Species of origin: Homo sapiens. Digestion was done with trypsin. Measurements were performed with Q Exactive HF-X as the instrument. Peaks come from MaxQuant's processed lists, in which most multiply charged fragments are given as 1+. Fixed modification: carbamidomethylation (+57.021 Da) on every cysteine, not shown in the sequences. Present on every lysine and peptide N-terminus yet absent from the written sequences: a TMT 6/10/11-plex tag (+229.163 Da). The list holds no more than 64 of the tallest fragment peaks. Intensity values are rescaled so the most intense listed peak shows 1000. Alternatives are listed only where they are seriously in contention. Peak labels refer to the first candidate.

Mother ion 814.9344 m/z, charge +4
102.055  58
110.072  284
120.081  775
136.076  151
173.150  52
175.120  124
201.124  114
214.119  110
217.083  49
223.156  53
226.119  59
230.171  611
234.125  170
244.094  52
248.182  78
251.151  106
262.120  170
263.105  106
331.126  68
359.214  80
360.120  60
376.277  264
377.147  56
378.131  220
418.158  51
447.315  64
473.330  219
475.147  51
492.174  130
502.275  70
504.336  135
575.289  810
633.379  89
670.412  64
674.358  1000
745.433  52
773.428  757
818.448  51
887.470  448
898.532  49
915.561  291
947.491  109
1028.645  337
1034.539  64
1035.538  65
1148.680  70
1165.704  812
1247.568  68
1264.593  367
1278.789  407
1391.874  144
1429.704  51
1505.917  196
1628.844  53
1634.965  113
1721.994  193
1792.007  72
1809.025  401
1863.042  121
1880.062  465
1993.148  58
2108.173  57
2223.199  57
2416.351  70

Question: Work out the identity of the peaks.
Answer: 376.28 (y1 +K), 473.33 (y2 +P), 915.56 (y6), 1028.65 (y7 +L), 1165.70 (y8 +H), 1278.79 (y9 +L), 1391.87 (y10 +L), 1505.92 (y11 +N), 1634.97 (y12 +E), 1721.99 (y13 +S), 1809.03 (y14 +S), 1880.06 (y15 +A), 1993.15 (y16 +I), 2108.17 (y17 +D), 2223.20 (y18 +D), 359.21 (b1 +E), 575.29 (b3 +TD), 674.36 (b4 +V), 773.43 (b5 +V), 887.47 (b6 +N), 1034.54 (b7 +F), 1264.59 (b9 +DD), 898.53 (y6-NH3), 1148.68 (y8-NH3), 1792.01 (y14-NH3), 1863.04 (y15-NH3), 1247.57 (b9-NH3), 745.43 (a5), 214.12 (internal-VN), 217.08 (internal-TD), 223.16 (internal-LH-CO), 234.13 (internal-NF-CO), 244.09 (internal-EN), 251.15 (internal-LH), 262.12 (internal-NF), 263.11 (internal-FD), 331.13 (internal-SEN), 377.15 (internal-NFD), 378.13 (internal-FDD), 418.16 (internal-SSEN), 492.17 (internal-NFDD), 102.06 (immonium E), 110.07 (immonium H), 120.08 (immonium F), 230.17 (intact tag), 1035.54 (b7+i)

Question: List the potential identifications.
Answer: ETDVVNFDDIASSENLLHLTANRPK
How sure: firm

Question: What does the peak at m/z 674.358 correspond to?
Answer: m/z 674.358: b4, the first 4 residues (ETDV), charge 1+.